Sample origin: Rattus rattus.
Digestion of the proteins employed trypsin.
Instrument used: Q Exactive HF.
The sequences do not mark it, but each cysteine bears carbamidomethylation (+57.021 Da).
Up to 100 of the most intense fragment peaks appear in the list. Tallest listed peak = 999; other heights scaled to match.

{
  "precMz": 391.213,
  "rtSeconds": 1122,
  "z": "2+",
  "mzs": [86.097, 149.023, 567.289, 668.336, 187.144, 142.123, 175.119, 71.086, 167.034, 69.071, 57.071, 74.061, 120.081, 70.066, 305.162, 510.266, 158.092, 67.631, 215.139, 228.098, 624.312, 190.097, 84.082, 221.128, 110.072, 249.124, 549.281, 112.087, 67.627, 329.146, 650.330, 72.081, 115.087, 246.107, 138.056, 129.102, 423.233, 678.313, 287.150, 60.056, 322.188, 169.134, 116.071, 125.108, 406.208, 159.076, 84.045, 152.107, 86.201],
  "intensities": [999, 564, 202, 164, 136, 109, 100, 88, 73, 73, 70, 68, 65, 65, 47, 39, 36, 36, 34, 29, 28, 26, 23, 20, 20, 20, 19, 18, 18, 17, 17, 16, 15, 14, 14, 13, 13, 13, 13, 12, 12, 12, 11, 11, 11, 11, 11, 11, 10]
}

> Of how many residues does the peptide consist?
A total of 7 residues.

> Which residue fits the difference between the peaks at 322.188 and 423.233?
Difference 101.045, in line with threonine (T) (residue mass 101.048).

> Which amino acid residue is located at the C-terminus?
Arginine, symbol R.

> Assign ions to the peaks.
T immonium 74.061, L/I immonium 86.097, R-NH3 immonium 112.087, F immonium 120.081, y1-NH3 158.092, internal TG 159.076, y1 175.119, a2 187.144, b2 215.139, internal TF-CO 221.128, internal TGS-H2O 228.098, internal TGS 246.107, internal TF 249.124, y2-NH3 305.162, y2 322.188, y3-NH3 406.208, y3 423.233, y4 510.266, y5-H2O 549.281, y5 567.289, y6-H2O 650.330, y6 668.336

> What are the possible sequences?
1. ITGSTFR | high, 99%

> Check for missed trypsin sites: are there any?
Missed cleavages: none.